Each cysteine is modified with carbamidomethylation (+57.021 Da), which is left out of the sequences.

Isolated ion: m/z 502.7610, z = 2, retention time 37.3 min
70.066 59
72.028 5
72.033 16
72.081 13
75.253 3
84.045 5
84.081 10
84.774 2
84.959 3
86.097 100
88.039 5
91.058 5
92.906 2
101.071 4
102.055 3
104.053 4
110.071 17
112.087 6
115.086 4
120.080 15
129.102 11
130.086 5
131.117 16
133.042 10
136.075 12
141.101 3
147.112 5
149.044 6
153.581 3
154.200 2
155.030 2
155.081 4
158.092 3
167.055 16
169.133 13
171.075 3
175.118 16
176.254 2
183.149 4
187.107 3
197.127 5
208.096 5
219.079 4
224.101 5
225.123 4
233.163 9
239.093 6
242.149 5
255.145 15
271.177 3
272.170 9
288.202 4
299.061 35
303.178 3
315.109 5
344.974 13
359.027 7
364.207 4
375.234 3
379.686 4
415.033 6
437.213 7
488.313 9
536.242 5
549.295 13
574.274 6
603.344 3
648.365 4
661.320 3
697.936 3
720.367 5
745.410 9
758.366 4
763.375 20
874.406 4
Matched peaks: 175.118 = y1+ +R, 288.202 = y2+ +L, 375.234 = y3+ +S, 488.313 = y4+ +L, 603.344 = y5+ +D, 763.375 = y6+ +C, 242.149 = b2+ +LQ, 158.092 = y1-NH3+, 271.177 = y2-NH3+, 874.406 = y7-NH3+, 437.213 = y7-H2O++, 225.123 = b2-NH3+, 84.045 = imm Q-NH3, 86.097 = imm L/I, 88.039 = imm D, 101.071 = imm Q, 112.087 = imm R-NH3, 133.042 = imm C(cam)
Sequence: LQCDLSLR (0.99)
Calculated mass: 1003.5121 Da
Error: -4.6 ppm
Bond coverage: 6 of 7
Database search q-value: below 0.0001
Protein match: RCK C-terminal domain-containing protein (NITMOv2_2059, A0A0K2GBZ5)
Stretches of unproven order: L1-Q2

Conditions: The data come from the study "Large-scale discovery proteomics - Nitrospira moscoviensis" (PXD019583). Taxon: Nitrospira moscoviensis. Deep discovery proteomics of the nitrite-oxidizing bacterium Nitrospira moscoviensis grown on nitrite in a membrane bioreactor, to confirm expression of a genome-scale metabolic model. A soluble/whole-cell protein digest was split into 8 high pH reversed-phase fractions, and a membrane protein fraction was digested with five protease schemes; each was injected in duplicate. Recorded for this sample: run type: fraction series; strain: M-1; genome: NZ_CP011801.1; material: cells; medium: NOB mineral salts medium with nitrite; setting: membrane bioreactor, steady state; extract: soluble protein fraction, high pH reversed-phase fractionated; fraction: high pH fraction 8. Digestion was done with trypsin. MS/MS acquired on Q Exactive.